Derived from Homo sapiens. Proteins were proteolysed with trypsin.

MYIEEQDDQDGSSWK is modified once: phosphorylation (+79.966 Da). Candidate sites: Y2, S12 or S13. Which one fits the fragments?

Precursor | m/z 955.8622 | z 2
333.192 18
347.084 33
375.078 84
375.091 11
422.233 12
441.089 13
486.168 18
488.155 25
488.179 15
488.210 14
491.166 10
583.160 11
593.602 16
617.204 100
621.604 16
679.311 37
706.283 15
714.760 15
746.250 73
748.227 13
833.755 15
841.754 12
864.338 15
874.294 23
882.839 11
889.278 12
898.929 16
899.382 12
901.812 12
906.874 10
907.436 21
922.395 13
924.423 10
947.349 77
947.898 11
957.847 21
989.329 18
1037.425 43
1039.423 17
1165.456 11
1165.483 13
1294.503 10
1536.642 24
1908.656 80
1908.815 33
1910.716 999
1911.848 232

Localization to Y2 is in line with b2 at 375.078, b4 at 617.204 and b5 at 746.250; localization to S12 is not. Y2, not S13, is consistent with b2 at 375.078, b4 at 617.204 and b5 at 746.250. The site is Y2, that is, MY(ph)IEEQDDQDGSSWK.

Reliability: confident
Assignments: 333.192: y2, 347.084: a2, 375.078: b2, 488.155: b3, 617.204: b4, 679.311: y6, 746.250: b5, 874.294: b6, 906.874: p-H3PO4²⁺, 922.395: y8, 947.349: p-NH3²⁺, 989.329: b7, 1037.425: y9, 1165.483: y10, 1294.503: y11, 1536.642: y13, 1910.716: p